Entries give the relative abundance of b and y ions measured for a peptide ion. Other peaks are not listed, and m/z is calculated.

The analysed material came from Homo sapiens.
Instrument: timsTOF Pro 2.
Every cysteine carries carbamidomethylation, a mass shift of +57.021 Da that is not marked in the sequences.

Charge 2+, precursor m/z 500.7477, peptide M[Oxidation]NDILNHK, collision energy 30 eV
262.086|0.47 b2,
377.113|0.79 b3,
398.215|0.48 y3,
490.197|0.43 b4,
511.299|1.00 y4,
603.281|0.21 b5,
624.383|0.83 y5,
717.324|0.22 b6,
739.410|0.98 y6,
853.453|0.64 y7

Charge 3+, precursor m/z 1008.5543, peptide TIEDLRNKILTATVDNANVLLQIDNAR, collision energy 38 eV
475.226|0.27 y4,
542.311|0.59 b9++,
588.310|0.56 y5,
716.369|0.29 y6,
728.381|0.10 y13++,
784.954|0.62 b14++,
829.453|0.67 y7,
842.467|0.83 b15++,
899.489|0.22 b16++,
942.537|0.66 y8,
971.024|0.95 y18++,
1041.563|0.77 b19++,
1041.605|0.27 y9,
1083.616|0.47 b9,
1098.105|1.00 b20++,
1155.648|0.51 y10,
1340.728|0.60 y12

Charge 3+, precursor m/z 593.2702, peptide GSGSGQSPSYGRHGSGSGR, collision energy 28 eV
435.718|0.41 y9++,
463.226|0.24 y5,
474.194|0.27 b6,
517.250|0.42 y10++,
520.247|0.21 y6,
561.226|0.21 b7,
609.292|1.00 y12++,
652.808|0.76 y13++,
657.306|0.20 y7,
716.837|0.97 y14++,
745.348|0.49 y15++,
788.864|0.22 y16++,
817.375|0.15 y17++

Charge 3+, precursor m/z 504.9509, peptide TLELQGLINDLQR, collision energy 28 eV
215.139|0.19 b2,
303.178|0.24 y2,
323.169|0.30 y5++,
344.182|0.17 b3,
416.262|0.21 y3,
457.266|0.05 b4,
531.289|0.27 y4,
585.324|0.17 b5,
585.336|0.29 y10++,
642.346|0.22 b6,
645.331|1.00 y5,
755.430|0.25 b7,
758.416|0.38 y6,
871.500|0.16 y7,
928.521|0.16 y8,
1056.580|0.15 y9

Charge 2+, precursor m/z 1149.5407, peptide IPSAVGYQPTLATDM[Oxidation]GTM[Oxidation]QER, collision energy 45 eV
369.213|0.66 b4,
468.282|0.54 b5,
525.303|0.34 b6,
688.366|0.23 b7,
816.425|1.00 b8,
1171.472|0.43 y10,
1414.721|0.08 b14,
1482.656|0.17 y13

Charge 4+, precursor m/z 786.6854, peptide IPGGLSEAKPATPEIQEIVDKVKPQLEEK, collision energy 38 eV
268.166|0.53 b3,
276.155|0.49 y2,
325.187|0.46 b4,
405.198|0.40 y3,
438.271|0.36 b5,
511.287|0.44 b11++,
518.282|0.38 y4,
525.303|0.28 b6,
549.830|0.74 y9++,
561.811|0.69 b12++,
607.343|0.33 y10++,
646.341|0.13 y5,
654.346|0.43 b7,
656.877|0.39 y11++,
674.859|0.38 b14++,
713.419|0.52 y12++,
725.383|0.28 b8,
731.401|0.33 b15++,
743.393|0.54 y6,
795.430|0.31 b16++,
853.478|0.35 b9,
859.952|0.44 b17++,
871.488|0.13 y7,
898.512|0.52 y15++,
916.494|0.42 b18++,
950.531|0.68 b10,
963.033|0.52 y16++,
970.557|0.32 y8,
1011.560|0.92 y17++,
1023.541|0.43 b20++,
1062.083|0.52 y18++,
1097.602|0.38 y19++,
1098.652|0.25 y9,
1137.123|0.12 b22++,
1146.128|1.00 y20++,
1213.679|0.07 y10,
1310.216|0.32 y23++,
1312.747|0.16 y11,
1313.726|0.12 b25++,
1425.831|0.40 y12,
1682.932|0.25 y14

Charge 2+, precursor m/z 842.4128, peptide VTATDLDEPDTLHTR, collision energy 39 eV
276.167|0.30 y2,
373.208|0.16 b4,
413.226|0.36 y3,
488.235|0.33 b5,
526.310|0.10 y4,
601.319|0.25 b6,
627.357|0.17 y5,
716.346|0.35 b7,
742.384|0.16 y6,
839.437|1.00 y7,
845.389|0.30 b8,
968.480|0.28 y8,
1083.506|0.47 y9,
1196.591|0.21 y10,
1271.600|0.08 b12,
1311.618|0.21 y11,
1408.659|0.19 b13,
1412.665|0.09 y12,
1483.702|0.12 y13,
1509.707|0.06 b14

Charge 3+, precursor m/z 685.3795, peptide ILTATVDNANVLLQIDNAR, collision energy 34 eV
328.223|0.12 b3,
360.199|0.14 y3,
415.230|0.28 y7++,
475.226|0.19 y4,
588.310|0.56 y5,
599.376|0.17 b6,
714.403|0.12 b7,
716.369|1.00 y6,
777.915|0.17 y14++,
828.439|0.12 y15++,
828.446|0.17 b8,
829.453|0.32 y7,
899.483|0.13 b9,
942.537|0.24 y8,
1013.526|0.19 b10,
1041.605|0.14 y9,
1112.595|0.13 b11,
1155.648|0.26 y10,
1225.679|0.14 b12,
1226.685|0.03 y11,
1340.728|0.04 y12

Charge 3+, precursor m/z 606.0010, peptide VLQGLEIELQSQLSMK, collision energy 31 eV
278.153|0.39 y2,
341.218|0.37 b3,
347.184|0.81 y6++,
365.185|0.24 y3,
398.240|0.56 b4,
411.213|0.37 y7++,
467.755|0.44 y8++,
478.269|0.36 y4,
511.324|0.90 b5,
606.328|0.77 y5,
640.366|0.51 b6,
693.360|0.41 y6,
753.451|0.62 b7,
821.419|1.00 y7,
882.493|0.86 b8,
934.503|0.69 y8,
1063.545|0.37 y9,
1176.629|0.40 y10

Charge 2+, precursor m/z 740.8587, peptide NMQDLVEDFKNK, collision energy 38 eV
246.091|0.65 b2,
374.149|0.73 b3,
389.251|0.45 y3,
489.176|0.44 b4,
536.319|1.00 y4,
602.260|0.55 b5,
651.346|0.43 y5,
701.329|0.68 b6,
780.389|0.66 y6,
830.371|0.44 b7,
879.457|0.59 y7,
945.398|0.18 b8,
992.541|0.62 y8,
1107.568|0.35 y9,
1235.627|0.42 y10,
1334.604|0.32 b11

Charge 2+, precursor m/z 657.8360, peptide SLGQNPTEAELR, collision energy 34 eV
288.203|0.22 y2,
386.203|0.37 b4,
417.246|0.75 y3,
488.283|0.63 y4,
500.246|0.22 b5,
617.325|0.37 y5,
718.373|0.51 y6,
815.426|1.00 y7,
929.469|0.38 y8,
1057.527|0.29 y9,
1114.549|0.33 y10

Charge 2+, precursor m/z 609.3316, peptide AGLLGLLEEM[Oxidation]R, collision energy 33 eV
242.150|0.17 b3,
355.234|0.13 b4,
412.255|0.10 b5,
451.197|0.10 y3,
525.340|0.08 b6,
580.240|0.36 y4,
638.424|0.07 b7,
693.324|0.68 y5,
767.466|0.05 b8,
806.408|0.26 y6,
863.429|1.00 y7,
976.513|0.24 y8

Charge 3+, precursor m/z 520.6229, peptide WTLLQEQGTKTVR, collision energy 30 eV
288.134|0.29 b2,
375.235|0.36 y3,
395.233|0.14 y7++,
459.754|0.33 y8++,
503.330|0.35 y4,
523.783|0.52 y9++,
580.325|1.00 y10++,
604.378|0.16 y5,
636.867|0.97 y11++,
661.399|0.66 y6,
687.391|0.33 y12++,
789.458|0.38 y7,
918.500|0.14 y8,
1046.559|0.17 y9,
1159.643|0.21 y10,
1272.727|0.10 y11